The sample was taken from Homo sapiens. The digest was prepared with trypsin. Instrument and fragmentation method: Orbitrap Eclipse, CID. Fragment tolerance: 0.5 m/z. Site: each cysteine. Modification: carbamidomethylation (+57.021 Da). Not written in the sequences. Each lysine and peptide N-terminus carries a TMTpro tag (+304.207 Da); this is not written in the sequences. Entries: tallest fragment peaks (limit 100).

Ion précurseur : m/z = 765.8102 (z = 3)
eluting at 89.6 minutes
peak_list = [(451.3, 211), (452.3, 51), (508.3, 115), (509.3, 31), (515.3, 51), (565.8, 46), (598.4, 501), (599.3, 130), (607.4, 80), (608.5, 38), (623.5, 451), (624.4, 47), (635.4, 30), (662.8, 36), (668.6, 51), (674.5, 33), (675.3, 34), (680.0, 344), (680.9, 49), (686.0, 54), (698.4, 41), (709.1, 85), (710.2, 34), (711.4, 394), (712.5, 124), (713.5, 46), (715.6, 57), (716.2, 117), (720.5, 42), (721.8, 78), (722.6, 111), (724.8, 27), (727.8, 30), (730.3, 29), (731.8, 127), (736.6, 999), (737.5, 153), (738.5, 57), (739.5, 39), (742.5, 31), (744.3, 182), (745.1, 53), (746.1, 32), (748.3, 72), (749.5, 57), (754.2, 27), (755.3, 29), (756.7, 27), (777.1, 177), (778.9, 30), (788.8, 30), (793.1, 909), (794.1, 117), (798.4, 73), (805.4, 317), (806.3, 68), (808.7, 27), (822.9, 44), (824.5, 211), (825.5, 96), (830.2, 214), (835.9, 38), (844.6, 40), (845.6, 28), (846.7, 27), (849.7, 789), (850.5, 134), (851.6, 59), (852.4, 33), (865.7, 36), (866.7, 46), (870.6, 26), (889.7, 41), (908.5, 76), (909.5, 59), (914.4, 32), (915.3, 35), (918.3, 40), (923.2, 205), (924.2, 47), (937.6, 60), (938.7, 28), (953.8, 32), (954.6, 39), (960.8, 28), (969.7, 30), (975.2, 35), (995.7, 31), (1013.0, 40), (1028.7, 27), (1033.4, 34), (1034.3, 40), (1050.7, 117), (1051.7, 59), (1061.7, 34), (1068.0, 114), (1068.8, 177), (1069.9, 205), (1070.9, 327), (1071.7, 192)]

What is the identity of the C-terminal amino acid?
Lysine (K).

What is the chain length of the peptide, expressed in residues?
Residue count: 11.

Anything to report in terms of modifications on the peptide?
No modification to report.

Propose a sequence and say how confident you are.
YKETDLLILFK
Chance of being right: 99%

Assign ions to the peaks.
451.3: y1
598.4: y2
711.4: y3
824.5: y4
937.6: y5
1050.7: y6
623.5: b5^2
680.0: b6^2
736.6: b7^2
793.1: b8^2
849.7: b9^2
923.2: b10^2
452.3: y1 isotope
599.3: y2 isotope
712.5: y3 isotope
825.5: y4 isotope
938.7: y5 isotope
1051.7: y6 isotope

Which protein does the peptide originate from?
Lupus La protein (SSB, P05455), residues 175 to 185.